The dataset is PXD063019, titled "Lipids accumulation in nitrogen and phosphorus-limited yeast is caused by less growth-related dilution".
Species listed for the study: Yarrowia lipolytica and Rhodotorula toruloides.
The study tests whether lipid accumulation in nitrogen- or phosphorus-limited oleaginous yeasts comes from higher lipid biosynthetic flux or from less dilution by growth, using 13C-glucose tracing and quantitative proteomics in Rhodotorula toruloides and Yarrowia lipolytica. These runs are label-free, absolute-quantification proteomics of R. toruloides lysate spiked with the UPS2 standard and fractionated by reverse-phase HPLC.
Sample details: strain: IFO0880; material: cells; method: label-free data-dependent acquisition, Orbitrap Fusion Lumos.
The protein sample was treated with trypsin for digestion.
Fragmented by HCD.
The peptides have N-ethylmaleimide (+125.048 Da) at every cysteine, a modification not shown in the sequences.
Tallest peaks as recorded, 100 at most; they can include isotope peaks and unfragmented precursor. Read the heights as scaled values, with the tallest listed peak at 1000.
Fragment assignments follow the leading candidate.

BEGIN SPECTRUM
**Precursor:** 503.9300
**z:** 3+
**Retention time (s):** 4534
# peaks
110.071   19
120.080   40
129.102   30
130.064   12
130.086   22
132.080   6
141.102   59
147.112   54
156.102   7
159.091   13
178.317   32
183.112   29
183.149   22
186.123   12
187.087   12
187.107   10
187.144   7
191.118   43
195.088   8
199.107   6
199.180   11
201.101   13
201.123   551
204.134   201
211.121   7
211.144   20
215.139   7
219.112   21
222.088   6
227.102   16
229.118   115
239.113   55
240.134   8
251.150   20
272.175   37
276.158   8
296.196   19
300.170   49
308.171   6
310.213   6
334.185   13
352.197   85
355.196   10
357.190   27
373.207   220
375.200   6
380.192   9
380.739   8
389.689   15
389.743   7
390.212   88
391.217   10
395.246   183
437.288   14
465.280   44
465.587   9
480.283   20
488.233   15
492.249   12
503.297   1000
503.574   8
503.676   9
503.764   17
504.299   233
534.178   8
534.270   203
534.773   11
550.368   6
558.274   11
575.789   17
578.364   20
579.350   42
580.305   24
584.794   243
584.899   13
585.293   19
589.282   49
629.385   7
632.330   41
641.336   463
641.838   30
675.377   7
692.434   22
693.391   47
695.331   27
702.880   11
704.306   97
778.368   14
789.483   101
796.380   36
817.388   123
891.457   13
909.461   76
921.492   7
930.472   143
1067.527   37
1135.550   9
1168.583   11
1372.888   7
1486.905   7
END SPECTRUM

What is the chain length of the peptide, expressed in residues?
It has 13 residues.

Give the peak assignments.
147.112 [y1 +K]; 276.158 [y2 +E]; 373.207 [y3 +P]; 187.107 [y3^2]; 488.233 [y4 +D]; 589.282 [y5 +T]; 704.306 [y6 +D]; 817.388 [y7 +L]; 930.472 [y8 +L]; 1067.527 [y9 +H]; 534.270 [y9^2]; 1168.583 [y10 +T]; 584.794 [y10^2]; 641.336 [y11^2 +I]; 465.587 [y12^3 +L]; 229.118 [b2 +DL]; 580.305 [b5 +ITH]; 693.391 [b6 +L]; 921.492 [b8 +LD]; 129.102 [y1-H2O]; 130.086 [y1-NH3]; 355.196 [y3-H2O]; 575.789 [y10-H2O^2]; 632.330 [y11-H2O^2]; 675.377 [b6-H2O]; 201.123 [a2]; 187.144 [int. IT-CO]; 199.107 [int. PE-CO]; 215.139 [int. IT]; 227.102 [int. PE]; 239.113 [int. TH]; 251.150 [int. HL]; 334.185 [int. ITH-H2O]; 352.197 [int. ITH]; 465.280 [int. LITH]; 110.071 [immonium H]; 534.773 [y9^2 M+1]; 585.293 [y10^2 M+1]; 641.838 [y11^2 M+1]

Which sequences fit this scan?
DLITHLLDTDPEK (prob. 0.99)